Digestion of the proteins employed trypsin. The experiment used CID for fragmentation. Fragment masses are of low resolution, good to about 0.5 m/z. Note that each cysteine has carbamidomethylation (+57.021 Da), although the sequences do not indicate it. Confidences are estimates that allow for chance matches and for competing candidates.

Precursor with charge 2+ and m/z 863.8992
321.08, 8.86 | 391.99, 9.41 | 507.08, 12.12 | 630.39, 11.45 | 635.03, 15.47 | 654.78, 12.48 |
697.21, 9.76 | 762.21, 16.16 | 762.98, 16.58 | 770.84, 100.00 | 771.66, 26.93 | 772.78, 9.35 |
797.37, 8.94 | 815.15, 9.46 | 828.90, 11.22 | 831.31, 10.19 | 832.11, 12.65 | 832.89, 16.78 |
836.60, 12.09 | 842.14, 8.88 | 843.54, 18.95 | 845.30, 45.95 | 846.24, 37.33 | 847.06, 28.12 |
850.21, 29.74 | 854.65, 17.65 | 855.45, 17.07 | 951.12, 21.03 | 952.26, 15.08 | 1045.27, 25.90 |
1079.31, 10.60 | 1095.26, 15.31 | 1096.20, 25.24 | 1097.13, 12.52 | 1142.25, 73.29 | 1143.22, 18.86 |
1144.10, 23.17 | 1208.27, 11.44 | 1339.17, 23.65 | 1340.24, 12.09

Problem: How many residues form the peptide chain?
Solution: Peptide length = 16 residues.

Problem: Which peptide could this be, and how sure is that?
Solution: {"SVFGQEQTSQQDASSK": "very high, 99%"}

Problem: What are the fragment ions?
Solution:
321.08: y3+
391.99: y4+
507.08: y5+
635.03: y6+
697.21: y13++
762.98: y7+
770.84: y14++
832.11: y8-H2O+
850.21: y8+
854.65: precursor-H2O++
951.12: y9+
952.26: y9+ isotope
1079.31: y10+
1208.27: y11+